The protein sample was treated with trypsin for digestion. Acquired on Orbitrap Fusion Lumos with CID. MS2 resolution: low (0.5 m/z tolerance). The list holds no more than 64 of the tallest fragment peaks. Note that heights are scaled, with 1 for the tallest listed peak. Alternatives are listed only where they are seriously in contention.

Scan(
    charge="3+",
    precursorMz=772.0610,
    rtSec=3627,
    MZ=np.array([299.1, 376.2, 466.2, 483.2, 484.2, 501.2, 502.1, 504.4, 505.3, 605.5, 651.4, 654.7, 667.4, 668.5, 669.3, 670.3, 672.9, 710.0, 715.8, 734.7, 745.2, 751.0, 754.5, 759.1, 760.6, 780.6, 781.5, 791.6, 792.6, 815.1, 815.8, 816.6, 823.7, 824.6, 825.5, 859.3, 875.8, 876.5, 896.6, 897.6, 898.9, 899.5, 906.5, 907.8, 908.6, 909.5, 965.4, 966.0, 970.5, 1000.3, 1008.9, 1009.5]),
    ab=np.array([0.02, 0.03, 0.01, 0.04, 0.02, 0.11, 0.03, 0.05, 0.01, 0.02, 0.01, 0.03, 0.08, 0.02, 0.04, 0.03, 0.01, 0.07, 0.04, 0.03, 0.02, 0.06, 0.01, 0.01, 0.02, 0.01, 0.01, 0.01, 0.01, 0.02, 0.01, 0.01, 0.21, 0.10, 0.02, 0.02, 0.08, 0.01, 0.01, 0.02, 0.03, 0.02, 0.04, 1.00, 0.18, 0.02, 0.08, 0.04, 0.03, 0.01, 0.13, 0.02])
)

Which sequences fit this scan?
{"LGQSDPAPLQHQM(+15.99)DIYQK(+229.16)": "99%"}

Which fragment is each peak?
376.2 = y1, 667.4 = y3, 823.7 = y11++, 907.8 = y13++, 965.4 = y14++, 1008.9 = y15++, 501.2 = b5, 669.3 = b7, 483.2 = b5-H2O, 502.1 = b5 isotope, 668.5 = y3 isotope

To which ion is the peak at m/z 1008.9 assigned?
m/z: 1008.9 | Ion: y15++ | Description: the last 15 residues (SDPAPLQHQMDIYQK), charge 2+

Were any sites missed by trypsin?
Zero.

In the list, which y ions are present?
y1, y3, y11, y13, y14 and y15.

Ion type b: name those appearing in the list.
b5 and b7.